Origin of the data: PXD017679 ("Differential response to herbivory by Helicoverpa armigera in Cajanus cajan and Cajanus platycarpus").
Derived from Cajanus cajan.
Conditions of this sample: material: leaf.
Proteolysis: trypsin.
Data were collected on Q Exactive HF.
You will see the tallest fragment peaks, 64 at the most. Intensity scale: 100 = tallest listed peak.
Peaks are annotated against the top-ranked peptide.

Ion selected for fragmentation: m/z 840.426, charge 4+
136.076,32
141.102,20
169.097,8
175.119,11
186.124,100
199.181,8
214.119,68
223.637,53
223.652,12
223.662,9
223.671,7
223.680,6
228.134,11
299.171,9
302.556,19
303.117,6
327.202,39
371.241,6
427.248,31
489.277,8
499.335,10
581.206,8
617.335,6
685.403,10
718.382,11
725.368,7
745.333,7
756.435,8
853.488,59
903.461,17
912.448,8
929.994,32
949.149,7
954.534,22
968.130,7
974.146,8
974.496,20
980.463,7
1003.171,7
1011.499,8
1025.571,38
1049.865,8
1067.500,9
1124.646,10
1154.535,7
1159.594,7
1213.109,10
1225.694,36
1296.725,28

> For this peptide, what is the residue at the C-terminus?
That is arginine (R).

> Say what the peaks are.
175.119 y1
371.241 y3
186.124 y3++
499.335 y4
685.403 y6
756.435 y7
853.488 y8
427.248 y8++
954.534 y9
1025.571 y10
1124.646 y11
1225.694 y12
1296.725 y13
929.994 y18++
1213.109 y23++
1011.499 y28+++
214.119 b2
327.202 b3
1067.500 b19++
141.102 PA-CO internal
169.097 PA internal
136.076 immonium Y

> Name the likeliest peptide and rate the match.
1. NVIIWGNHSSTQYPDVNHATVATPAGEKPVR: 0.99